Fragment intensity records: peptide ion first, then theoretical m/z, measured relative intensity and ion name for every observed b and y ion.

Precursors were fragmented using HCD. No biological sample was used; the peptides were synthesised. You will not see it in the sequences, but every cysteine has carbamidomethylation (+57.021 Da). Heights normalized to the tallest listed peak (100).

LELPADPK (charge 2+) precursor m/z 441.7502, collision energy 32
147.113 38 y1
243.134 70 b2
244.166 100 y2
527.282 50 y5
640.366 36 y6
769.409 8 y7

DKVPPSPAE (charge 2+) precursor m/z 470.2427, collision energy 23
148.060 17 y1
219.098 3 y2
244.129 28 b2
312.671 1 b6^2
316.150 35 y3
343.198 50 b3
361.198 5 b7^2
396.716 4 b8^2
403.182 4 y4
440.250 7 b4
500.235 14 y5
537.303 3 b5
597.288 100 y6
624.335 31 b6
696.356 18 y7
721.388 1 b7
792.425 14 b8

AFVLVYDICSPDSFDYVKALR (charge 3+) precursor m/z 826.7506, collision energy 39
175.119 39 y1
219.113 100 b2
288.203 8 y2
318.181 72 b3
359.240 14 y3
431.265 15 b4
487.335 16 y4
549.801 4 y9^2
586.404 7 y5
607.314 3 y10^2
655.841 13 y11^2
749.467 33 y6
864.494 12 y7
1011.562 7 y8
1098.594 22 y9
1213.621 12 y10
1310.674 41 y11
1397.706 19 y12
1557.737 10 y13

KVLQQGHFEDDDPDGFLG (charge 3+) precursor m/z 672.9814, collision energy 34
189.123 72 y2
228.171 5 b2
341.255 4 b3
396.230 3 b7^2
469.313 3 b4
469.764 3 b8^2
534.285 5 b9^2
591.799 7 b10^2
597.372 2 b5
649.312 13 b11^2
654.393 3 b6
706.826 100 b12^2
755.352 4 b13^2
791.452 8 b7
812.866 14 b14^2
841.376 48 b15^2
914.910 10 b16^2
938.521 5 b8
1067.563 2 b9
1297.617 2 b11
1412.644 6 b12

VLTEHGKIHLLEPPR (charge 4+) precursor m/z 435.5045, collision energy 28
175.119 10 y1
213.160 23 b2
272.172 4 y2
369.224 25 y3
431.251 4 y7^2
432.923 28 y11^3
475.937 8 y12^3
498.267 17 y4
509.619 100 y13^3
522.300 5 b14^3
547.314 88 y14^3
580.351 12 y10^2
611.351 18 y5
648.880 18 y11^2
713.402 6 y12^2
724.435 10 y6

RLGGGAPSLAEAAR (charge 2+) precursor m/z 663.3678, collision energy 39
175.119 100 y1
246.156 9 y2
270.192 4 b2
305.177 5 b7^2
317.193 56 y3
327.214 2 b3
348.693 9 b8^2
384.235 2 b4
405.235 11 b9^2
407.725 5 y8^2
440.754 19 b10^2
441.257 9 b5
446.236 5 y4
505.275 6 b11^2
512.294 27 b6
517.273 9 y5
540.793 2 b12^2
609.347 1 b7
630.357 6 y6
696.379 40 b8
717.389 6 y7
809.463 28 b9
814.442 36 y8
880.500 24 b10
885.479 5 y9
942.500 7 y10
999.522 9 y11
1009.543 34 b11
1056.543 47 y12
1080.580 12 b12
1151.617 11 b13
1169.627 33 y13

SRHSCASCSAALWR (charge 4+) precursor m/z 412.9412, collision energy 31
175.119 46 y1
237.645 4 y3^2
244.140 3 b2
314.635 20 b5^2
350.153 37 b6^2
361.198 59 y2
381.199 6 b3
393.669 56 b7^2
468.231 6 b4
473.685 12 b8^2
474.282 61 y3
517.201 11 b9^2
545.319 100 y4
552.719 3 b10^2
616.357 15 y5
628.262 6 b5
699.299 12 b6
786.331 12 b7

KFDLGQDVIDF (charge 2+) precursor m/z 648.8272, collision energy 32
166.086 85 y1
276.171 4 b2
281.113 94 y2
345.184 5 b6^2
391.198 16 b3
394.197 7 y3
402.698 9 b7^2
452.232 1 b8^2
504.282 20 b4
561.303 10 b5
689.362 19 b6
804.389 100 b7
903.457 84 b8
1016.541 32 b9
1131.568 21 b10

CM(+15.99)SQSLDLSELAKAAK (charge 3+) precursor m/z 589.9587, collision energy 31
147.113 28 y1
218.150 7 y2
289.187 18 y3
301.205 8 y6^2
308.073 27 b2
395.105 8 b3
409.243 17 y8^2
417.282 11 y4
465.785 19 y9^2
488.319 37 y5
523.164 18 b4
523.298 9 y10^2
601.403 38 y6
610.196 30 b5
623.356 23 y12^2
775.863 9 b14^2
817.478 100 y8
838.307 66 b7
930.562 11 y9
1045.589 23 y10
1245.705 6 y12

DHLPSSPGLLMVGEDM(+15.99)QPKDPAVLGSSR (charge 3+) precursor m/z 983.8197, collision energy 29
175.119 2 y1
253.093 91 b2
262.151 1 y2
349.183 1 y3
366.177 100 b3
406.204 4 y4
452.730 1 b9^2
463.230 1 b4
519.289 5 y5
550.262 2 b5
563.814 3 y11^2
574.792 1 b11^2
618.357 1 y6
637.294 4 b6
689.394 1 y7
701.361 4 y13^2
734.347 1 b7
758.875 1 y14^2
786.447 30 y8
791.368 1 b8
823.396 1 y15^2
851.907 4 y16^2
901.474 6 y9
904.452 1 b9
966.961 2 y18^2
1017.536 1 b10
1023.503 2 y19^2
1080.045 1 y20^2
1082.506 1 b20^2
1108.556 1 y21^2
1126.621 8 y11
1148.577 2 b11
1157.083 14 y22^2
1200.599 3 y23^2
1244.115 2 y24^2
1247.645 2 b12
1254.680 1 y12
1292.641 55 y25^2
1349.183 4 y26^2
1401.715 2 y13
1516.742 1 y14
1548.736 1 b15
1702.807 2 y16
1801.875 1 y17
1932.915 1 y18

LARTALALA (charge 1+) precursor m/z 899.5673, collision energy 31
341.230 73 b3
442.277 40 b4
626.398 37 b6
697.436 100 b7
810.520 95 b8

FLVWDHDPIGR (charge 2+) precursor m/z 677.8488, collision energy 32
175.119 5 y1
232.140 5 y2
261.160 76 b2
345.224 1 y3
347.685 15 y6^2
360.228 13 b3
405.199 8 y7^2
442.277 100 y4
498.238 36 y8^2
546.307 3 b4
547.773 41 y9^2
557.304 14 y5
562.282 1 b9^2
604.315 13 y10^2
661.334 2 b5
694.363 37 y6
798.393 2 b6
809.390 36 y7
913.420 11 b7
995.469 47 y8
1094.538 24 y9
1123.557 1 b9
1207.622 1 y10